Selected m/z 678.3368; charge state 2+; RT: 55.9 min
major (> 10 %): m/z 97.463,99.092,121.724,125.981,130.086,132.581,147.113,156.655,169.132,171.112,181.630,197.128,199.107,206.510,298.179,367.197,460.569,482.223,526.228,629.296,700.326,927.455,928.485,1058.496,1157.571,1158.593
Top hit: TPVMNLAFDGYK
Confidence: 99%
PTMs: none | Theoretical neutral mass: 1354.6591 Da | Precursor error: -0.1 ppm | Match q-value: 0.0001 | Order taken from the database: T1-P2, N5-L6, G10-Y11
Fragment assignments: 1058.496 -> y9, 199.107 -> b2, 169.132 -> internal PV-CO, 367.197 -> y3, 927.455 -> y8, 700.326 -> y6, 171.112 -> a2, 298.179 -> b3, 482.223 -> y4, 1157.571 -> y10, 629.296 -> y5, 197.128 -> internal PV, 526.228 -> b5-NH3, 130.086 -> y1-NH3, 147.113 -> y1

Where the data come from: Origin (species): Arabidopsis thaliana. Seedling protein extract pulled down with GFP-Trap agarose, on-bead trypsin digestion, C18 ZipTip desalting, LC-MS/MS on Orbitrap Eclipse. Experimental condition: material: seedlings; time: 1 week old; genotype: wild type; treatment: GFP-Trap pull-down; extract: GFP-Trap immunoprecipitate, on-bead digest. Digest: trypsin. Instrument and fragmentation method: Orbitrap Eclipse, HCD.